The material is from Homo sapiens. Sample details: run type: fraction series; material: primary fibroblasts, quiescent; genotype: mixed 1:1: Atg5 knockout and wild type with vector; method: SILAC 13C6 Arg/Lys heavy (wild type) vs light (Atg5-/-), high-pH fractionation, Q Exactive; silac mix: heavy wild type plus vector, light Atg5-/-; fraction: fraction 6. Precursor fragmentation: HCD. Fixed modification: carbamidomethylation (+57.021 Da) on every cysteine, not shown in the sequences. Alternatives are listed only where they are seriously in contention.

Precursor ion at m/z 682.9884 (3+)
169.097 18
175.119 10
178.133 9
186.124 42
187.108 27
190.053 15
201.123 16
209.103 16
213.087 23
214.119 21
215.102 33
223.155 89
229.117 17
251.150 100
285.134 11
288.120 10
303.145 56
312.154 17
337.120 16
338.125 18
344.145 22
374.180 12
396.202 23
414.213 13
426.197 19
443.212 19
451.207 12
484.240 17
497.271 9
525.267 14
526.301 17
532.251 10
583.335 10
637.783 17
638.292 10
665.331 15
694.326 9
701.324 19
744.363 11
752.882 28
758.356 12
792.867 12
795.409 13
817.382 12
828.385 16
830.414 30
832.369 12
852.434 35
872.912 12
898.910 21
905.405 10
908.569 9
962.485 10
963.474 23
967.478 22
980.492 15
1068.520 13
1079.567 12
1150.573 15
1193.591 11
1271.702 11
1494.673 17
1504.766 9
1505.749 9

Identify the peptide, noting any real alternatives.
{"HLYTADMFTHGIQSAAHF": "almost certain"}

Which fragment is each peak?
209.103 = internal AH, 223.155 = a2, 251.150 = b2, 285.134 = y2-H2O, 288.120 = internal TAD, 303.145 = y2, 374.180 = y3, 396.202 = b3-H2O, 414.213 = b3, 484.240 = y9++, 532.251 = y5, 637.783 = b11++, 694.326 = b12++, 701.324 = b6, 758.356 = b13++, 792.867 = b14-H2O++, 817.382 = y15++, 828.385 = b15-H2O++, 830.414 = y8, 832.369 = b7, 872.912 = b16++, 898.910 = y16++, 967.478 = y9, 1068.520 = y10